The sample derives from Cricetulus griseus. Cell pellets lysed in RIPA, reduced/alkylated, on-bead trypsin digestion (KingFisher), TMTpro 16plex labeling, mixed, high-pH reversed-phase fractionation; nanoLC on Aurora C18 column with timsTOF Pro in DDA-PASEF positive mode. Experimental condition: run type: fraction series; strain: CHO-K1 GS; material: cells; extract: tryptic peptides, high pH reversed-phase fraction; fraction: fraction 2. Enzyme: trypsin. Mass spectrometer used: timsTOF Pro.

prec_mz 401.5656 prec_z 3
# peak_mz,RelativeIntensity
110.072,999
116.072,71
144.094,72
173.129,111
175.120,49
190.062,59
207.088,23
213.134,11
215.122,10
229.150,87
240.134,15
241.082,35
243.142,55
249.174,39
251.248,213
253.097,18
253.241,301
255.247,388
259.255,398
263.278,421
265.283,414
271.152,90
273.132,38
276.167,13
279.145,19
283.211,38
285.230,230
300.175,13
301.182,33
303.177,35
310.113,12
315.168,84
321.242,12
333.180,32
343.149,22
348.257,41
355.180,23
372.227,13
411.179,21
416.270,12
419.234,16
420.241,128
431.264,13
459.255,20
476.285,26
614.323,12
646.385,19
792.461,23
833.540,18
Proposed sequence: [TMTpro]-DHGLSLTR
Certainty: near certain
Error: +0.8 ppm
Observed mass: 1201.675 Da
Fragment matches: {"Imm-H": 110.072, "y1+": 175.120, "y2+": 276.167, "y3-NH3+": 372.227, "b1+": 420.241, "y4-NH3+": 459.255, "y4+": 476.285, "b3+": 614.323, "y6+": 646.385}